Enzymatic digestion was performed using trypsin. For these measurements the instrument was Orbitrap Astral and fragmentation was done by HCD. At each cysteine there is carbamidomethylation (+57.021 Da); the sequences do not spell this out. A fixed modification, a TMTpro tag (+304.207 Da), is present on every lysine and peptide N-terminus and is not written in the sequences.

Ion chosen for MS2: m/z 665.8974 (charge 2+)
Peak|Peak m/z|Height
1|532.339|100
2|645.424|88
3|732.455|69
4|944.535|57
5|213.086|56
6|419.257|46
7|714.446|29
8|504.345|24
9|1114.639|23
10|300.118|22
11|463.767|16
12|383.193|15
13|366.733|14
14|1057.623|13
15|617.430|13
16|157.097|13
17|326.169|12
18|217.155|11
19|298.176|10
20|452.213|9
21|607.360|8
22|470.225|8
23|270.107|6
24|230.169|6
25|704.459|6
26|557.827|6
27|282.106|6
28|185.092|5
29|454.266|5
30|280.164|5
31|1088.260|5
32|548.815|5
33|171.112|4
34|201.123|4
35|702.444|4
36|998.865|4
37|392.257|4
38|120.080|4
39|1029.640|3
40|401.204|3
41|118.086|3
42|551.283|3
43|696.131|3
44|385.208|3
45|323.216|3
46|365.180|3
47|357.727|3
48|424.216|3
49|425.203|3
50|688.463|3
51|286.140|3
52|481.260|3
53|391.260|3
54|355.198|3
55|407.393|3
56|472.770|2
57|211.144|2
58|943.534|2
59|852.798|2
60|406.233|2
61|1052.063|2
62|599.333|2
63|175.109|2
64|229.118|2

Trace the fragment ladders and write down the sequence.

For the precursor at m/z 665.8974 in charge state 2+, the neutral mass is 1329.780 Da.

y series | from C-terminus | start H2O + H+ (19.018):
y1 118.086: +99.068 = V
y2 217.155: +99.069 = V
y ion 599.333: +382.178 = residues left unassigned
Between the last y ion and the whole peptide (MH+): 731.45 = residues left unassigned

Series: b; read from: N-terminus; start: a proton (1.007):
b1 419.257: +418.250 = N with the terminal +304.21
b2 532.339: +113.082 = L/I
b3 645.424: +113.085 = L/I
b4 732.455: +87.031 = S
b6 944.535: +212.080 = a gap that may be D + P (this step gives no order)
b7 1057.623: +113.088 = L/I
b8 1114.639: +57.016 = G
From the final b ion to the whole peptide (MH+ minus water): 198.14 = a mass that would fit V + V

Reading, N- to C-terminus: NLLS[212.080 Da]LGVV (unresolved stretches are given as masses). Each L may be isoleucine.

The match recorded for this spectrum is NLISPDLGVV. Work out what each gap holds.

212.080 = PD (calculated 212.080)
Total: 1329.783 Da calculated, 1329.780 Da from the precursor.

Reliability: 99%
Interpreted peaks: 532.339 is b2 | 645.424 is b3 | 732.455 is b4 | 944.535 is b6 | 213.086 is internal PD | 419.257 is b1 | 714.446 is b4-H2O | 504.345 is a2 | 1114.639 is b8 | 300.118 is internal SPD | 383.193 is internal PDLG | 1057.623 is b7 | 617.430 is a3 | 157.097 is internal GV | 326.169 is internal PDL | 217.155 is y2 | 298.176 is internal ISP | 704.459 is a4 | 282.106 is internal SPD-H2O | 185.092 is internal SP | 280.164 is internal ISP-H2O | 171.112 is internal LG | 201.123 is internal IS | 118.086 is y1 | 385.208 is internal DLGV | 286.140 is internal DLG | 391.260 is a1 | 599.333 is y6 | 229.118 is internal DL